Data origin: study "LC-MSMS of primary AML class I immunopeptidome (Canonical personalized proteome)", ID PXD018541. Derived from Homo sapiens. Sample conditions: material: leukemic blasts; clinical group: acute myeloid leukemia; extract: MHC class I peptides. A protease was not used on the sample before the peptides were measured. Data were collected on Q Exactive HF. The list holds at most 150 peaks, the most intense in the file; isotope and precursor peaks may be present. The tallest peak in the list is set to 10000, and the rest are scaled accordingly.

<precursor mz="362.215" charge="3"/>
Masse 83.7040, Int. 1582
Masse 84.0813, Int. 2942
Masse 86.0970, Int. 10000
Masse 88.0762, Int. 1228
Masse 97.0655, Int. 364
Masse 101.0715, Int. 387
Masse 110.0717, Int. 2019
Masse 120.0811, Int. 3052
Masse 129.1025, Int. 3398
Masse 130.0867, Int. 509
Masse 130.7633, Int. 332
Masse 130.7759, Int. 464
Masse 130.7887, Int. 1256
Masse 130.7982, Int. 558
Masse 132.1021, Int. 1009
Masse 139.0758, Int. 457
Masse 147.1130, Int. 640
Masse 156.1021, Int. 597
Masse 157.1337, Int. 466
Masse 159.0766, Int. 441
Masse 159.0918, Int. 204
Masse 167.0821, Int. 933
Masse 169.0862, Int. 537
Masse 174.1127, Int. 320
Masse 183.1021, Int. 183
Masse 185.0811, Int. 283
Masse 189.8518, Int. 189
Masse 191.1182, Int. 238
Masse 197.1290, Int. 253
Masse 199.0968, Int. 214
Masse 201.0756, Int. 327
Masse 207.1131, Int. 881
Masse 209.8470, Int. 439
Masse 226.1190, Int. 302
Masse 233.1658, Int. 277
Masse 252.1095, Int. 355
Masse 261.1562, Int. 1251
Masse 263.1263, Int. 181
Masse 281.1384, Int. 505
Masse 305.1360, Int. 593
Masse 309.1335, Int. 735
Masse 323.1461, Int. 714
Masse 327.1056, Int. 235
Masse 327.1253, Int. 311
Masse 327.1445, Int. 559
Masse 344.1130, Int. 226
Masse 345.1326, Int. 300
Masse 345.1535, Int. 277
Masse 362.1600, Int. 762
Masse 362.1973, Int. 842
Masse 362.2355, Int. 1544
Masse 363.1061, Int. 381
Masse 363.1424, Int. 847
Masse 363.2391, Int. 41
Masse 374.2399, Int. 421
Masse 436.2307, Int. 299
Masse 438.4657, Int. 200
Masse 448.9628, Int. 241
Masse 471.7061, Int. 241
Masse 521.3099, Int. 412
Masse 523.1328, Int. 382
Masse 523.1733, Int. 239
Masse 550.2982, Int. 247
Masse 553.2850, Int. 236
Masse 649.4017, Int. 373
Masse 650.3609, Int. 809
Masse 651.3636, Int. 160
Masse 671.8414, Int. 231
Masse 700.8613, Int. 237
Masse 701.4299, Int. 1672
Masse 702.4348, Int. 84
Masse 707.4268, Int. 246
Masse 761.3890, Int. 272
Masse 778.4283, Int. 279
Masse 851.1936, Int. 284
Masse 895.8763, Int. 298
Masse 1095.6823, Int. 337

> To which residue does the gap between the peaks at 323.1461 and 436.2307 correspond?
Observed difference: 113.0846. Matching residue: leucine or isoleucine (L/I). Residue mass: 113.0841.

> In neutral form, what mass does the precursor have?
1083.623 Da [(m/z − 1.00728) × 3].

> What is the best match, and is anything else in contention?
HNAIKFLNK [firm]

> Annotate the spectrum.
84.0813: imm. K-NH3
86.0970: imm. L/I
110.0717: imm. H
120.0811: imm. F
129.1025: y1-H2O
130.0867: y1-NH3
147.1130: y1
252.1095: b2
261.1562: y2
305.1360: b3-H2O
323.1461: b3
374.2399: y3
436.2307: b4
521.3099: y4
649.4017: y5

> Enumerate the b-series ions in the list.
b2, b3 and b4.